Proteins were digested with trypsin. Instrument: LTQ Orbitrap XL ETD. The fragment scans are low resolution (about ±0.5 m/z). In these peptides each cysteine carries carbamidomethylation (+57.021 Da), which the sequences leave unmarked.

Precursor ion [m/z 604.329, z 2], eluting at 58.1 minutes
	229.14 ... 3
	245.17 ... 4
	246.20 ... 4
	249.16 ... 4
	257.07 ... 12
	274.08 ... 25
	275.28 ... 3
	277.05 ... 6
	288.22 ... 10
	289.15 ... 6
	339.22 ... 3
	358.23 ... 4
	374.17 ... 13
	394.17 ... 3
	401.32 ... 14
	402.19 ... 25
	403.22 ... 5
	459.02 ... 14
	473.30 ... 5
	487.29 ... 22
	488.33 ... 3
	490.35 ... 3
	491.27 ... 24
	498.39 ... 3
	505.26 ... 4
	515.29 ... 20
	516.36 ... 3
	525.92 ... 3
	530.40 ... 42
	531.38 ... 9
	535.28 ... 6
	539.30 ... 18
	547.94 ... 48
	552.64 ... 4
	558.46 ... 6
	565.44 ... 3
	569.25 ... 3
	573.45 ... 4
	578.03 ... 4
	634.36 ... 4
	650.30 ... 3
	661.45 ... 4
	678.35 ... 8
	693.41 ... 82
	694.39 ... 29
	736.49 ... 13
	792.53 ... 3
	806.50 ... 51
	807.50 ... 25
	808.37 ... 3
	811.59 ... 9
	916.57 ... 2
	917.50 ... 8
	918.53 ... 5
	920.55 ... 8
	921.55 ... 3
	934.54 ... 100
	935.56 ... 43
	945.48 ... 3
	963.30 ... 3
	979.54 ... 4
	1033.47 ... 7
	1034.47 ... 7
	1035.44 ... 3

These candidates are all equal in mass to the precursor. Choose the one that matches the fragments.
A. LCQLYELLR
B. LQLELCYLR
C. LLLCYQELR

Candidate A.

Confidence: 99%
Fragment matches:
ion	m/z
y2	288.22
y3	401.32
y4	530.40
y5	693.41
y6	806.50
y7	934.54
y8++	547.94
b2	274.08
b3	402.19
b4	515.29
b5	678.35
b7	920.55
b8	1033.47
y7-H2O	916.57
y7-NH3	917.50
y7-H2O++	459.02
a2	246.20
a3	374.17
a4	487.29
a5	650.30
b3 M+1	403.22
b4 M+1	516.36
y4 M+1	531.38
y5 M+1	694.39
y6 M+1	807.50
y7-NH3 M+1	918.53
b7 M+1	921.55
y7 M+1	935.56